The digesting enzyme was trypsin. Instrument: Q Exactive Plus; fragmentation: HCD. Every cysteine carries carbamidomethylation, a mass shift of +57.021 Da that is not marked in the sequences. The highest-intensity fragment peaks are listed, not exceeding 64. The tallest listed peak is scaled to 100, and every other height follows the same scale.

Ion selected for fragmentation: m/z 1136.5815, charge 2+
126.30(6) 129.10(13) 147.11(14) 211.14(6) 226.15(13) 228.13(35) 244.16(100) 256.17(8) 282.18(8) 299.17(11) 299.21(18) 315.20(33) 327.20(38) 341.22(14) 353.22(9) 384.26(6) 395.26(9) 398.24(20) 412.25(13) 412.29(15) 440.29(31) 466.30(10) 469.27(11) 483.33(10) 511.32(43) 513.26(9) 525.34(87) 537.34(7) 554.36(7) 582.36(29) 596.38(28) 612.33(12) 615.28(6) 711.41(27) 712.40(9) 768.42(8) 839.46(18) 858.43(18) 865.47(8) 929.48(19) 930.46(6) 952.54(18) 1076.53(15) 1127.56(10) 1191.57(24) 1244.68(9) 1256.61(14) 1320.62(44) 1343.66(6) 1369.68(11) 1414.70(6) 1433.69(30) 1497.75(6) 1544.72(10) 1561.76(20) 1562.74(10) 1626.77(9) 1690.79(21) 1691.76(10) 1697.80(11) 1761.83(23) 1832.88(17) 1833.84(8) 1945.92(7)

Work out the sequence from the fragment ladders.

The precursor has m/z 1136.5815 and charge 2+, which gives a neutral mass of 2271.148 Da.

y series (read from the C-terminus; start 19.018, water plus a proton):
y1 147.11: +128.09 = K
y2 244.16: +97.05 = P
y3 315.20: +71.04 = A
y5 525.34: +210.14 = a gap that may be L/I + P (this step gives no order)
y6 596.38: +71.04 = A
y8 858.43: +262.05 = a gap that may be D + M(+15.99) (this step gives no order)
y9 929.48: +71.05 = A
y10 1076.53: +147.05 = F
y11 1191.57: +115.04 = D
y12 1320.62: +129.05 = E
y13 1433.69: +113.07 = L/I
y15 1690.79: +257.10 = a gap that may be A + W, or C(+57.02) + P, or E + Q (this step gives no order)
y16 1761.83: +71.04 = A
y17 1832.88: +71.05 = A
Remaining mass between the last y ion and MH+: 439.28 = a gap that this step does not resolve

Beginning at a proton (1.007), read the b ions from the N-terminus:
b? 228.13: +227.12 = a gap that may be A + R, or L/I + N, or Q + V (this step gives no order)
b? 327.20: +99.07 = V
b? 440.29: +113.09 = L/I
b? 511.32: +71.03 = A
b? 582.36: +71.04 = A
b? 711.41: +129.05 = E
b? 839.46: +128.05 = Q
b? 952.54: +113.08 = L/I
b? 1414.70: +462.16 = a gap that this step does not resolve

That gives [227.12]VLAAEQLEDFA[262.05]A[210.14]APK; these steps do not settle the rest. L = Leu or Ile.

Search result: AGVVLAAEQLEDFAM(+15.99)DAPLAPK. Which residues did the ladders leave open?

227.12 = AGV (calculated 227.127)
262.05 = M(+15.99)D (calculated 262.062)
210.14 = PL (calculated 210.137)
Total: 2271.146 Da calculated, 2271.148 Da from the precursor.

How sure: confident, 99%
Fragment annotation: 244.16 (y2+); 525.34 (y5+); 1320.62 (y12+); 511.32 (b6+); 327.20 (b4+); 228.13 (b3+); 315.20 (y3+); 440.29 (b5+); 1433.69 (y13+); 582.36 (b7+); 596.38 (y6+); 711.41 (b8+); 1191.57 (y11+); 1761.83 (y16+); 1690.79 (y15+); 1561.76 (b15+); 929.48 (y9+); 839.46 (b9+); 952.54 (b10+); 299.21 (a4+); 858.43 (y8+); 1832.88 (y17+); 1076.53 (y10+); 412.29 (a5+); 147.11 (y1+); 1256.61 (y12-CH4SO+); 226.15 (y2-H2O+); 129.10 (y1-H2O+); 1127.56 (precursor-H2O++); 1544.72 (b15-NH3+); 483.33 (a6+); 353.22 (internal APLA); 256.17 (internal GVV); 282.18 (internal APL); 865.47 (y9-CH4SO+); 554.36 (a7+); 1497.75 (y14-CH4SO+); 211.14 (internal PL); 1414.70 (b14+)